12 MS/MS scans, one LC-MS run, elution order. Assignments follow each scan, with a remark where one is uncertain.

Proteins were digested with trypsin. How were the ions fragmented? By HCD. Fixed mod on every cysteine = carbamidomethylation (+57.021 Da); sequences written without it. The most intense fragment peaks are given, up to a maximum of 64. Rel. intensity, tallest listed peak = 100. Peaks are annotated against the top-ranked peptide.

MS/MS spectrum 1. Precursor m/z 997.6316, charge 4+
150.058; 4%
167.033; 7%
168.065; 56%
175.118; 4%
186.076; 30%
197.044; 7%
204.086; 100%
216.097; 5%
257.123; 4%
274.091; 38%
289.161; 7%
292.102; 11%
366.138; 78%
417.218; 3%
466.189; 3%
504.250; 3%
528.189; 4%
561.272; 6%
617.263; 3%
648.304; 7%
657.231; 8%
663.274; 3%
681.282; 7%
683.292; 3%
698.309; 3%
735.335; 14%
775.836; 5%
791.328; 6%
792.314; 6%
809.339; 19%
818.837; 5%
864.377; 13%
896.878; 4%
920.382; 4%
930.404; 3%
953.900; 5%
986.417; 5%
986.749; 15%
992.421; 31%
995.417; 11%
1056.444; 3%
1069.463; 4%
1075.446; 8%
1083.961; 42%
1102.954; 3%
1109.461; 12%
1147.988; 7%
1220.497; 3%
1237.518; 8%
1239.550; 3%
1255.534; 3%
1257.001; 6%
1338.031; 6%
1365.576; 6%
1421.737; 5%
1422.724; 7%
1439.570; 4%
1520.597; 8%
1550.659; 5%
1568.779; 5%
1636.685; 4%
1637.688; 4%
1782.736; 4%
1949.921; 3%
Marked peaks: no ion series assigned
Potential peptides: no peptide assigned

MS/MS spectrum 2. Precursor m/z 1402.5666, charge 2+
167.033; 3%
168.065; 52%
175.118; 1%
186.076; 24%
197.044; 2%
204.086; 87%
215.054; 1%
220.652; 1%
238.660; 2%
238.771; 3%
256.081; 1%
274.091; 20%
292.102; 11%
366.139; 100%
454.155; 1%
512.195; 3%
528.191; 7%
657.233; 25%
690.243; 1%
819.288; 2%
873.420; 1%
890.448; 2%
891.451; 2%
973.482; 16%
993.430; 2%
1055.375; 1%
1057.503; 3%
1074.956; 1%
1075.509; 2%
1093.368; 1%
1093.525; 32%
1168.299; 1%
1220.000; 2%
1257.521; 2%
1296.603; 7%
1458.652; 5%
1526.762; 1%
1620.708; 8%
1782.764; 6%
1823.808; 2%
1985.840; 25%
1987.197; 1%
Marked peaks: no ion series assigned
Potential peptides: no reliable match

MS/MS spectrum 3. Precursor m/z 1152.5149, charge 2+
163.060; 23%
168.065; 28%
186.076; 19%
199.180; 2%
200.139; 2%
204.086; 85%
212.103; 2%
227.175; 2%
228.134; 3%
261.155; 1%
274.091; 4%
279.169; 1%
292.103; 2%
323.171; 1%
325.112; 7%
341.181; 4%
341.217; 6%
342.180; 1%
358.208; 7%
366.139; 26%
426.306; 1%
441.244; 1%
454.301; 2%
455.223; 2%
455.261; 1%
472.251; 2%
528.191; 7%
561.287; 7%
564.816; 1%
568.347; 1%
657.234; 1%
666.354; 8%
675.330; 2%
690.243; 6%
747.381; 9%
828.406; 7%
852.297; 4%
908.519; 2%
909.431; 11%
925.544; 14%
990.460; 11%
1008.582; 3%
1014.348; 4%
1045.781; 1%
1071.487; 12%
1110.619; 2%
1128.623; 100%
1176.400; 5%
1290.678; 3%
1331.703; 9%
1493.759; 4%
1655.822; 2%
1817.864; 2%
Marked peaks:
261.155	y2
358.208	y3
472.251	y4
227.175	b2
341.217	b3
454.301	b4
568.347	b5
341.181	y3-NH3
455.223	y4-NH3
199.180	a2
426.306	a4
168.065	HexNAc-2H2O oxonium
186.076	HexNAc-H2O oxonium
204.086	HexNAc oxonium
366.139	HexHexNAc oxonium
528.191	Hex2HexNAc oxonium
564.816	Y1²⁺
666.354	Y2²⁺
747.381	Y3²⁺
828.406	Y4²⁺
909.431	Y5²⁺
925.544	Y0
1128.623	Y1
1331.703	Y2
1493.759	Y3
1817.864	Y5
200.139	int(LN-CO)
212.103	int(NP)
228.134	int(LN)
455.261	int(LNIN)
Potential peptides:
* LLNINPNK, glycosylated (about 1378 Da of glycan, composition uncertain), fairly high, 90%

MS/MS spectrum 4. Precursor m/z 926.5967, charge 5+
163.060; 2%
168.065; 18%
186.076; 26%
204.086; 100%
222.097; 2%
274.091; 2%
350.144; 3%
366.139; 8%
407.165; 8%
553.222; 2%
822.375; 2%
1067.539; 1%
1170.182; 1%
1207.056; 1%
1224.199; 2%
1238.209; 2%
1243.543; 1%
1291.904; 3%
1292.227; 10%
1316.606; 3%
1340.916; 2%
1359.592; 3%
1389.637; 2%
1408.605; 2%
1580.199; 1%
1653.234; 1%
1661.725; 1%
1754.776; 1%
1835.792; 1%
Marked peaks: no ion series assigned
Potential peptides: unidentified

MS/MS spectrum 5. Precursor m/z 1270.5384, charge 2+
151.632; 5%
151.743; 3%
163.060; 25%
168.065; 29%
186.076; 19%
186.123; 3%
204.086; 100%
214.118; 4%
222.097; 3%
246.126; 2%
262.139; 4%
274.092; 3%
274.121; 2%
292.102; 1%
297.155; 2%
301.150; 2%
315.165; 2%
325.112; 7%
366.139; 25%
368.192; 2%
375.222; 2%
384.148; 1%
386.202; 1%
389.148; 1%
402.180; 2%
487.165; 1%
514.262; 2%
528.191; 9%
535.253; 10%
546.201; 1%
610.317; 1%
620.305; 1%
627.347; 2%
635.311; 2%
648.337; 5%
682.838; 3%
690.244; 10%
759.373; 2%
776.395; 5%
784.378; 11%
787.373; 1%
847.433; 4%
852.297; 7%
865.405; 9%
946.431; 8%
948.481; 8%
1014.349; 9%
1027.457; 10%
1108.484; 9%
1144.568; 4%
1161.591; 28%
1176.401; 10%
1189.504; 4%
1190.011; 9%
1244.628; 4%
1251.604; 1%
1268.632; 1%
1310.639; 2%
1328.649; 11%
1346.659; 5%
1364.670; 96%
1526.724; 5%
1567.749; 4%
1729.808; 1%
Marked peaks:
262.139	y2
375.222	y3
535.253	y4
648.337	y5
776.395	y6
847.433	y7
948.481	y8
214.118	b2
315.165	b3
386.202	b4
514.262	b5
627.347	b6
787.373	b7
759.373	y6-NH3
297.155	b3-H2O
368.192	b4-H2O
610.317	b6-NH3
186.123	a2
168.065	HexNAc-2H2O oxonium
186.076	HexNAc-H2O oxonium
204.086	HexNAc oxonium
366.139	HexHexNAc oxonium
528.191	Hex2HexNAc oxonium
682.838	Y1²⁺
784.378	Y2²⁺
865.405	Y3²⁺
946.431	Y4²⁺
1027.457	Y5²⁺
1161.591	Y0
1364.670	Y1
1567.749	Y2
1729.808	Y3
246.126	int(IC-CO)
274.121	int(IC)
301.150	int(TAQ)
389.148	int(CID)
402.180	int(QIC)
Potential peptides:
* NVTAQICIDK, glycosylated (about 1378 Da of glycan, composition uncertain), fairly high, 90%

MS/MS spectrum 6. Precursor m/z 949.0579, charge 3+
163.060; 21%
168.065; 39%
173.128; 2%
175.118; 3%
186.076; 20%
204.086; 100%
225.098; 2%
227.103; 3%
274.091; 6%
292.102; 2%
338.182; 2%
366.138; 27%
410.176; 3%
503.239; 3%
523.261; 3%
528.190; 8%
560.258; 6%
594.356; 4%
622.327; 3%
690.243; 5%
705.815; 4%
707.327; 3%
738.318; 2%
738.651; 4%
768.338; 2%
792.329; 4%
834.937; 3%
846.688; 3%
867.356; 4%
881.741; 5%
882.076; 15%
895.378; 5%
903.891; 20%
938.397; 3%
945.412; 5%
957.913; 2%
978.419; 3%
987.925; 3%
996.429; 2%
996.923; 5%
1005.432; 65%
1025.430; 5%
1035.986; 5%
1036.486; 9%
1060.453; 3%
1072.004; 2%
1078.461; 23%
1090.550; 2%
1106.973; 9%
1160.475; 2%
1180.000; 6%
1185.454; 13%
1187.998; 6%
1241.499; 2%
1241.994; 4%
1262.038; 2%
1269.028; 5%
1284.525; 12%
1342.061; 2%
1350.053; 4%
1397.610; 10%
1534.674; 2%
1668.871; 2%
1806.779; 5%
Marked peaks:
175.118	y1
503.239	y4
560.258	y5
707.327	y6
867.356	y7
938.397	y8
1025.430	y9
1185.454	y10
1284.525	y11
1397.610	y12
1534.674	y13
410.176	b4
523.261	b5
622.327	b6
168.065	HexNAc-2H2O oxonium
186.076	HexNAc-H2O oxonium
204.086	HexNAc oxonium
366.138	HexHexNAc oxonium
528.190	Hex2HexNAc oxonium
738.318	Y2³⁺
792.329	Y3³⁺
903.891	Y0²⁺
1005.432	Y1²⁺
1078.461	Y1+Fuc²⁺
1106.973	Y2²⁺
1180.000	Y2+Fuc²⁺
1187.998	Y3²⁺
1269.028	Y4²⁺
1350.053	Y5²⁺
1806.779	Y0
225.098	int(SH)
338.182	int(SHL)
738.651	Y2³⁺ isotope
Potential peptides:
* NASHLVCSACFGPCAR plus an N-glycan near 1038 Da; its composition is open, fairly high, 90%

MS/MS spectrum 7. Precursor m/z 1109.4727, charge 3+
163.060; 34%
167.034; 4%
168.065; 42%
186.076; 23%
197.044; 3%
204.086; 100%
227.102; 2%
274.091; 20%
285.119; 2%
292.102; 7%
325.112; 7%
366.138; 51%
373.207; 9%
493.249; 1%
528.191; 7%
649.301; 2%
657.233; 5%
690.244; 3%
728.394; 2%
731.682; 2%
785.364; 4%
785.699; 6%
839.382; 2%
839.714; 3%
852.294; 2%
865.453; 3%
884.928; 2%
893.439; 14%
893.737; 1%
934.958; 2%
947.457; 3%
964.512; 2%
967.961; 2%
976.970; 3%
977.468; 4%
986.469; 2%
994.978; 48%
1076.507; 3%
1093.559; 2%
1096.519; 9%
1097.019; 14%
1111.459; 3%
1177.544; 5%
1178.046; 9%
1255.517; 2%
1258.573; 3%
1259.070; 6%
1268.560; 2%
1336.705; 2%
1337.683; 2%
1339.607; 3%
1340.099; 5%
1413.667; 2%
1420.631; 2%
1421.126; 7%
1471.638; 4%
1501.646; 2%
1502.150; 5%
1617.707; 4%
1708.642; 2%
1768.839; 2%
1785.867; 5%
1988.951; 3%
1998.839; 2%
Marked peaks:
373.207	y3
728.394	y6
865.453	y7
964.512	y8
1093.559	y9
1336.705	y12
1413.667	b13
285.119	b3-H2O
168.065	HexNAc-2H2O oxonium
186.076	HexNAc-H2O oxonium
204.086	HexNAc oxonium
366.138	HexHexNAc oxonium
528.191	Hex2HexNAc oxonium
785.364	Y3³⁺
839.382	Y4³⁺
893.439	Y0²⁺
994.978	Y1²⁺
1096.519	Y2²⁺
1177.544	Y3²⁺
1258.573	Y4²⁺
1339.607	Y5²⁺
1785.867	Y0
1988.951	Y1
227.102	int(PE)
493.249	int(HNLQ)
785.699	Y3³⁺ isotope
839.714	Y4³⁺ isotope
1097.019	Y2²⁺ isotope
1178.046	Y3²⁺ isotope
1259.070	Y4²⁺ isotope
1340.099	Y5²⁺ isotope
Potential peptides:
* NSTFGSVEVHNLQPEK with an N-glycan of about 1541 Da, composition not settled, fairly high, 90%

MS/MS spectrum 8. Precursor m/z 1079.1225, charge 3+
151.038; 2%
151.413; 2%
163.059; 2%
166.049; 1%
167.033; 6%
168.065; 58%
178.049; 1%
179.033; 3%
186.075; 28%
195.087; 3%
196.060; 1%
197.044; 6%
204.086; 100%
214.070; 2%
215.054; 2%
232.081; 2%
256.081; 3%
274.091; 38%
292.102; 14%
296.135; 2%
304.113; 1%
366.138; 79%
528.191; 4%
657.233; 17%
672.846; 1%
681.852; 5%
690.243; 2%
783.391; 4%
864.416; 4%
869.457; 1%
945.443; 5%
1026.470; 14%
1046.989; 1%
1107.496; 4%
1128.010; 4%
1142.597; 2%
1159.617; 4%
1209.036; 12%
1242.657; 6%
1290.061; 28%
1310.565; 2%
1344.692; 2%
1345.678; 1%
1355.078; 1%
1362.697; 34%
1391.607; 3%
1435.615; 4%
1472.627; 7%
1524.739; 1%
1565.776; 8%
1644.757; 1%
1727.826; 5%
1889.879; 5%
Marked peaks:
195.087	b2
296.135	b3
168.065	HexNAc-2H2O oxonium
186.075	HexNAc-H2O oxonium
204.086	HexNAc oxonium
274.091	NeuAc-H2O oxonium
292.102	NeuAc oxonium
366.138	HexHexNAc oxonium
528.191	Hex2HexNAc oxonium
657.233	HexHexNAcNeuAc oxonium
681.852	Y1²⁺
783.391	Y2²⁺
864.416	Y3²⁺
945.443	Y4²⁺
1026.470	Y5²⁺
1159.617	Y0
1362.697	Y1
1565.776	Y2
1727.826	Y3
1889.879	Y4
Potential peptides:
* GHTLTLN[Glycan:HexNAc4Hex6NeuAc1]FTR, fairly high, 90%
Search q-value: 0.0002
Order not shown by the fragments: G1-H2, L4-R10

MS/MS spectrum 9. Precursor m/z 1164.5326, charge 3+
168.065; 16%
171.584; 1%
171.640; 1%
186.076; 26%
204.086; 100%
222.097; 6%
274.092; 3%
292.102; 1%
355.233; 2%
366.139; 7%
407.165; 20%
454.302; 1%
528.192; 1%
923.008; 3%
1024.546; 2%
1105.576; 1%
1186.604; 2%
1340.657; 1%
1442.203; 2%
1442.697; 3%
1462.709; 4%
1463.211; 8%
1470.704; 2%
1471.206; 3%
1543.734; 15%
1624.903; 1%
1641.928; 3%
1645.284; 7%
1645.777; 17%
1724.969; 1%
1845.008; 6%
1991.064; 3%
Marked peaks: no ion series assigned
Potential peptides: no peptide assigned

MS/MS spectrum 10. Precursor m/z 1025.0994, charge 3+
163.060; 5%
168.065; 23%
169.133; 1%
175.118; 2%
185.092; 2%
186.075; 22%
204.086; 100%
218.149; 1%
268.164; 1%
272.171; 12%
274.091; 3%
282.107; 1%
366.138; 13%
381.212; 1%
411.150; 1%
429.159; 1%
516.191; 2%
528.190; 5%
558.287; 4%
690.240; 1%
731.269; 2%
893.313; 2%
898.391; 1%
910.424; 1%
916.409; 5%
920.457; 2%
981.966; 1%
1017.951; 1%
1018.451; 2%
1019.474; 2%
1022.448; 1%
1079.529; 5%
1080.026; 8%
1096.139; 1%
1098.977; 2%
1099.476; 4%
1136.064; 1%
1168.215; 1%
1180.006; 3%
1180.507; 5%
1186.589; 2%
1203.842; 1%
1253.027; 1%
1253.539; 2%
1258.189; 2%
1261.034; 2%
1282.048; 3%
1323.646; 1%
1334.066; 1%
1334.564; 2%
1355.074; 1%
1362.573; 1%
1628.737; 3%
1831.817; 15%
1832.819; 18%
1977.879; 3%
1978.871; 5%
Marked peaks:
218.149	y2
381.212	y3
910.424	y8
168.065	HexNAc-2H2O oxonium
186.075	HexNAc-H2O oxonium
204.086	HexNAc oxonium
366.138	HexHexNAc oxonium
528.190	Hex2HexNAc oxonium
916.409	Y1²⁺
1017.951	Y2²⁺
1098.977	Y3²⁺
1180.006	Y4²⁺
1261.034	Y5²⁺
1628.737	Y0
1831.817	Y1
1977.879	Y1+Fuc
1018.451	Y2²⁺ isotope
1099.476	Y3²⁺ isotope
1180.507	Y4²⁺ isotope
1832.819	Y1 isotope
1978.871	Y1+Fuc isotope
Potential peptides:
* VDLEDFEN[Glycan:HexNAc4Hex3Fuc1]NTAYAK, fairly high, 90%
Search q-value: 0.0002
Order not shown by the fragments: V1-F6, E7-A11, A13-K14

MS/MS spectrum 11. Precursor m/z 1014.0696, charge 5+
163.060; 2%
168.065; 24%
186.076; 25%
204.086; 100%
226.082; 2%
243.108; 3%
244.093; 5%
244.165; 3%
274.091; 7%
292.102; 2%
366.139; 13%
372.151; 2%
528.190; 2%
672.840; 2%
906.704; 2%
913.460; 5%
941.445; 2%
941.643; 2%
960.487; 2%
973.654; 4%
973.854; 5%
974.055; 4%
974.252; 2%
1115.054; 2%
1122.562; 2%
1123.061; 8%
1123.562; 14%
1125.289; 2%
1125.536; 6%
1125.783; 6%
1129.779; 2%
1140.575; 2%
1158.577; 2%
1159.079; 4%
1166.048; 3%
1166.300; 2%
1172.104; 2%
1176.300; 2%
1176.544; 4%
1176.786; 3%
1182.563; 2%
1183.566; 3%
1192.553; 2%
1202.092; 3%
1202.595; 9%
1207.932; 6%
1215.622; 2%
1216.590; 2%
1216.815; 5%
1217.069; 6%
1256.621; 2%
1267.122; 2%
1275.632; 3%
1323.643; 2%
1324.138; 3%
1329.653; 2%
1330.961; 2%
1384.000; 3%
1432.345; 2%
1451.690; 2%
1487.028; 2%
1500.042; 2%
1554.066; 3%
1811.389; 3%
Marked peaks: no ion series assigned
Potential peptides: no peptide assigned

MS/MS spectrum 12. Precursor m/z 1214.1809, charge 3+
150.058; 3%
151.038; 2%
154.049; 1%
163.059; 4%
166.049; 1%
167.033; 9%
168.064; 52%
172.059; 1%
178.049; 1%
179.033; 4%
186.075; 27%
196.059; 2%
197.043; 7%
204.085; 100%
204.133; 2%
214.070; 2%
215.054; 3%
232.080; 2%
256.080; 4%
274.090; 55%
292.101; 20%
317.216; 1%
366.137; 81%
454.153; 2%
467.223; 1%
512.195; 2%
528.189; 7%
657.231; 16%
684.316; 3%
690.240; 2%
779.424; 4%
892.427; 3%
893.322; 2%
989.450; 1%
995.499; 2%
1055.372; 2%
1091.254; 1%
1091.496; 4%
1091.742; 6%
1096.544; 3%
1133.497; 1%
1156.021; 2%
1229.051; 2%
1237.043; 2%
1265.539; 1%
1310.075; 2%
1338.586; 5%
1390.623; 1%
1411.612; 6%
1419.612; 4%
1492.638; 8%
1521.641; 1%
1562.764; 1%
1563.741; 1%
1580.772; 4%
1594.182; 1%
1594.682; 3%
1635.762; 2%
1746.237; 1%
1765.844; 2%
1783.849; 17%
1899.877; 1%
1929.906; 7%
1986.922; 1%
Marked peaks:
204.133	y2
317.216	y3
779.424	y7
995.499	y9
1096.544	y10
467.223	b5-H2O
168.064	HexNAc-2H2O oxonium
186.075	HexNAc-H2O oxonium
204.085	HexNAc oxonium
274.090	NeuAc-H2O oxonium
292.101	NeuAc oxonium
366.137	HexHexNAc oxonium
512.195	HexHexNAcFuc oxonium
528.189	Hex2HexNAc oxonium
657.231	HexHexNAcNeuAc oxonium
892.427	Y1²⁺
1156.021	Y4²⁺
1237.043	Y5²⁺
1580.772	Y0
1783.849	Y1
1929.906	Y1+Fuc
1986.922	Y2
Potential peptides:
* EAGN[Glycan:HexNAc4Hex5Fuc1NeuAc1]ITTDGYEILGK, fairly high, 90%
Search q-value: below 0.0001
Order not shown by the fragments: E1-I5, T7-D8, G9-I12, G14-K15